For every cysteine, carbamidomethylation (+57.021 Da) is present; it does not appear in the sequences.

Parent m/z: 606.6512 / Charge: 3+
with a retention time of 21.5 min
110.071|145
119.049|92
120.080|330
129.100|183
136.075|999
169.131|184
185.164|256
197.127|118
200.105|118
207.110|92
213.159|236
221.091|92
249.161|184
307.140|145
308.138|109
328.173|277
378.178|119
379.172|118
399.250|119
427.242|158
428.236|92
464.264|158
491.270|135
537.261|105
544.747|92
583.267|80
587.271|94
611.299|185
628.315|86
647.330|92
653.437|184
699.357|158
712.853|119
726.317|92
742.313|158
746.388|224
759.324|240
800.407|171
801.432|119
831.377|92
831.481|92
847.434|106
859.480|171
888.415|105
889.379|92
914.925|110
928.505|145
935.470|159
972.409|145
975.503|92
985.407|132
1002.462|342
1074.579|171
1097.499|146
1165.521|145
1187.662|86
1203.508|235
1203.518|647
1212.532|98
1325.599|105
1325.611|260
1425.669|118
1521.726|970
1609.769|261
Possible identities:
#1 LKGIQLYGGNYDSYVK, probability 0.90
Modified residues: none
Bonds covered: 4 of 15
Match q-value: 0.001
Neutral mass: 1816.932 Da
Peak assignments:
Imm-Y: 136.075
y6-NH3^2: 379.172
y10^2: 583.267
y5: 611.299
b6: 653.437
y7: 888.415
y9: 1002.462
y10: 1165.521

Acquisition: Sample conditions: organism: Schwanniomyces etchellsii; strain: CECT 11406; material: yeast cells. Proteins were cut into peptides with trypsin. Measurements were performed with TripleTOF 6600+ as the instrument.